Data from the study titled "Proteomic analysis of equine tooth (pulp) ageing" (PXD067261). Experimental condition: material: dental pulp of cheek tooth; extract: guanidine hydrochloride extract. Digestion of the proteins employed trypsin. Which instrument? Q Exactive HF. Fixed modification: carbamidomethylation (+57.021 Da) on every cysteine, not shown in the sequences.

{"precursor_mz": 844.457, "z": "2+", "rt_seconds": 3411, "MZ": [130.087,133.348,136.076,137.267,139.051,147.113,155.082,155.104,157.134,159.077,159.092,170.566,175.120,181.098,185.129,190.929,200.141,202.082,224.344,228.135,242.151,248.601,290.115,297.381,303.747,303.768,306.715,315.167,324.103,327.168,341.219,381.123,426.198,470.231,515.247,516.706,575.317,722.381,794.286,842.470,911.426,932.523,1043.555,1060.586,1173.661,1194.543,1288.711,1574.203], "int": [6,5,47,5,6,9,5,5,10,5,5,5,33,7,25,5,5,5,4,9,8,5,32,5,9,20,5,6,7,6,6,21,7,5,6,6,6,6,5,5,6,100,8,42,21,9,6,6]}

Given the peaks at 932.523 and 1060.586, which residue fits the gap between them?
Delta = 128.063; match: glutamine (Q) (residue mass 128.059).

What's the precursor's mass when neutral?
1686.899 Da; that is (m/z − 1.00728) times 2.

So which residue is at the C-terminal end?
Arginine, written R.

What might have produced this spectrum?
LAESNIQPIFAVTER (99%)

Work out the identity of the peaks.
157.134: a2
175.120: y1
185.129: b2
200.141: internal NI-28
202.082: internal SN
228.135: internal NI
242.151: internal IQ
315.167: internal SNI
515.247: b5
575.317: y5
722.381: y6
932.523: y8
1043.555: y9-17
1060.586: y9
1173.661: y10

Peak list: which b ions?
b2 and b5.

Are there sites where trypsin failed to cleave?
None.